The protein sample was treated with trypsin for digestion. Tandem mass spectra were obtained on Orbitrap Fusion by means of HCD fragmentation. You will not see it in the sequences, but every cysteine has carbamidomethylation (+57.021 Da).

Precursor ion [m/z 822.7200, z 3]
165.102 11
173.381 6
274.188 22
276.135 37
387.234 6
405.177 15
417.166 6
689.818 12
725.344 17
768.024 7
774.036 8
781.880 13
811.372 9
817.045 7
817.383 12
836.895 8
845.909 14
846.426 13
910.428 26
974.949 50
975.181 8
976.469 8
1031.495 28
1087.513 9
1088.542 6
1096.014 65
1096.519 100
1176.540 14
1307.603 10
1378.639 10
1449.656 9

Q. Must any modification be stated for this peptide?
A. The answer is no.

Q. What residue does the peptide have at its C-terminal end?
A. Arginine, R.

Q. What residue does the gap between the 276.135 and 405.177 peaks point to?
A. Spacing 129.042 -> glutamate (E), residue mass 129.043.

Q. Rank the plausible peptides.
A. FQELEEQLAAMEAEGAKDSDVR
Certainty: 0.99

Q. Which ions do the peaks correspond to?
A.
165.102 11 none
173.381 6 none
274.188 22 y2
276.135 37 b2
387.234 6 none
405.177 15 b3
417.166 6 internal DSDV
689.818 12 y13(2+)
725.344 17 y14(2+)
768.024 7 none
774.036 8 none
781.880 13 y15(2+)
811.372 9 none
817.045 7 parent-17(3+)
817.383 12 parent-17(3+) 13C
836.895 8 y16-18(2+)
845.909 14 y16(2+)
846.426 13 none
910.428 26 y17(2+)
974.949 50 y18(2+)
975.181 8 none
976.469 8 y9
1031.495 28 y19(2+)
1087.513 9 y20-17(2+)
1088.542 6 b9
1096.014 65 y20(2+)
1096.519 100 y20(2+) 13C
1176.540 14 y11
1307.603 10 y12
1378.639 10 y13
1449.656 9 y14

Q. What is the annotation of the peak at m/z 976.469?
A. The ion y9 accounts for m/z 976.469: the last 9 residues (EGAKDSDVR), charge 1+.

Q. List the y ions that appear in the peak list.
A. y2, y9, y11, y12, y13, y14, y15, y16, y17, y18, y19 and y20.